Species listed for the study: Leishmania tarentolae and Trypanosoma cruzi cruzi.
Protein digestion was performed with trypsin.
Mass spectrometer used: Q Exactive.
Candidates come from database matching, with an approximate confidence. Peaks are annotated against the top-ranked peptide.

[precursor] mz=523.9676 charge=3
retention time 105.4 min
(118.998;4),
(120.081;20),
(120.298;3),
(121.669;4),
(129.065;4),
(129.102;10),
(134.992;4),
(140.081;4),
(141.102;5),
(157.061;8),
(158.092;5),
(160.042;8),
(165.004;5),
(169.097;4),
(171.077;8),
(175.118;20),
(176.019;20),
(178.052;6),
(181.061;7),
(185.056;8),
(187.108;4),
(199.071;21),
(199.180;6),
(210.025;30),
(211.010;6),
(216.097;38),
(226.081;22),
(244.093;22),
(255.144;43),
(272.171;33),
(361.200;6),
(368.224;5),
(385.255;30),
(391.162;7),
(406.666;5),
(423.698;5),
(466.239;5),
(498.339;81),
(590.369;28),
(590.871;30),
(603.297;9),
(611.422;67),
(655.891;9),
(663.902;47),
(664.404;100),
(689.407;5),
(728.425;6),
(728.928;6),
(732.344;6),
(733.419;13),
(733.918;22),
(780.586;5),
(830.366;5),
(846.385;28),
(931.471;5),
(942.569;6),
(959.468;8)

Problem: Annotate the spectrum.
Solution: imm(F) at 120.081, y1-NH3 at 158.092, y1 at 175.118, a2 at 216.097, b2-H2O at 226.081, b2 at 244.093, y2-NH3 at 255.144, y2 at 272.171, internal FGR at 361.200, y3 at 385.255, b3 at 391.162, b7++ at 423.698, y4 at 498.339, y10++ at 590.369, y10++ iso1 at 590.871, y5 at 611.422, y11++ at 663.902, y12++ at 728.425, y12++ iso1 at 728.928, b6 at 732.344, b7 at 846.385, a8 at 931.471, b8 at 959.468

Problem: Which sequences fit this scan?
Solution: NEFGRQNILLLPR
Confidence in the match: near certain

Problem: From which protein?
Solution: Uncharacterized protein (C3747_76g227, A0A2V2WP85, Trypanosoma cruzi), residues 82 to 94; the same sequence is also encoded elsewhere (other genes: 1).

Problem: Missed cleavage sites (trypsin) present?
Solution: n = 1; after R5.